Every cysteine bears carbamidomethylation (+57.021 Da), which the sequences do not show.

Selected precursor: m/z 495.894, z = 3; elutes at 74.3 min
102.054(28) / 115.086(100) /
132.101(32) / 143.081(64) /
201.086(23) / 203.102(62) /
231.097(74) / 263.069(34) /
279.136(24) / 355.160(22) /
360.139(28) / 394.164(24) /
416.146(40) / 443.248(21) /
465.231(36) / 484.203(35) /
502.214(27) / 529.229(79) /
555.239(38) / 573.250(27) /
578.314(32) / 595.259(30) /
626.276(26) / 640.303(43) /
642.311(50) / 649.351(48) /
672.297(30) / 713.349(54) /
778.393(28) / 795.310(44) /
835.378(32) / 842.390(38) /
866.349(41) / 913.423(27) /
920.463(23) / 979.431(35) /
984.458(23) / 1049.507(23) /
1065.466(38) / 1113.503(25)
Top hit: AATEEAAEALIDM[Oxidation]L plus a sodium ion in place of a proton (+21.982 Da), site not determined - strong, 90%
Observed mass: 1484.660 Da
What each peak is: y1 132.10, y2 279.14, y3 394.16, y7 842.39, y8 913.42, y9 984.46, y10 1113.50, b2 143.08, b5 502.21, b6 573.25, b8 795.31, b9 866.35, b10 979.43, y4-CH4SO 443.25, y7-CH4SO 778.39, y9-CH4SO 920.46, y10-CH4SO 1049.51, b4-H2O 355.16, b5-H2O 484.20, b6-H2O 555.24, b7-H2O 626.28, a2 115.09, internal-EA 201.09, internal-TE-CO 203.10, internal-TE 231.10, internal-DM[Oxidation] 263.07, internal-TEE 360.14, Imm-E 102.05

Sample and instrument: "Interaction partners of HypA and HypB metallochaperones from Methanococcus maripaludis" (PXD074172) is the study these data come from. The sample analysed here came from Methanococcus maripaludis. Enzyme: trypsin. MS/MS acquired on Orbitrap Fusion Lumos.